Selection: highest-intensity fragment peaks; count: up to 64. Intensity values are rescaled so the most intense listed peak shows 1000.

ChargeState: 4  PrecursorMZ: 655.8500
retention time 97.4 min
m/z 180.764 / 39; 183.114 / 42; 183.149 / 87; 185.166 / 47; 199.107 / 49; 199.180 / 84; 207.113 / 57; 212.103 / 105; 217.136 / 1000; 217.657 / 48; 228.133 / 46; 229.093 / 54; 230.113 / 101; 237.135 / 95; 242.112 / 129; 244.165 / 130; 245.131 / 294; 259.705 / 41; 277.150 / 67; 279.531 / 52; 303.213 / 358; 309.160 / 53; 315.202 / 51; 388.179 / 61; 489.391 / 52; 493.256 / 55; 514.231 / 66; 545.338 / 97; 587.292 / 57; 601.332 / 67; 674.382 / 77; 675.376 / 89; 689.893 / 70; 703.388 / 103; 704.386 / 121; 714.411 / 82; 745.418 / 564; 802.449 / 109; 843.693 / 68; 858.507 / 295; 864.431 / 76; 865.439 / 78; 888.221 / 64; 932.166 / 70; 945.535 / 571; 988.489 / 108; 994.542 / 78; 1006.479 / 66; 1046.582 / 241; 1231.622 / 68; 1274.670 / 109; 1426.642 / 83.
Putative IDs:
1) LMASTQPFKDIINNTSLAELEKR selected as M+1	0.85
2) something unlisted	0.15
Formula: C114H191N31O37S; Calculated monoisotopic mass: 2618.3738 Da; Explained intensity: 62%; Species: Homo sapiens
Annotated peaks:
m/z 217.136: a2+
m/z 945.535: y8+
m/z 745.418: y6+
m/z 303.213: y2+
m/z 858.507: y7+
m/z 245.131: b2+
m/z 1046.582: y9+
m/z 1274.670: y11+
m/z 212.103: internal TQ-H2O
m/z 230.113: internal TQ
m/z 545.338: y4+
m/z 994.542: y17++
m/z 674.382: y5+
m/z 601.332: internal PFKDI
m/z 388.179: internal ASTQ
m/z 229.093: internal NN
m/z 228.133: internal IN

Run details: The biological source of the sample is Homo sapiens. Experimental condition: material: cultured cells; fraction: HILIC fraction 13. Proteins were proteolysed with trypsin. Frag. method: HCD.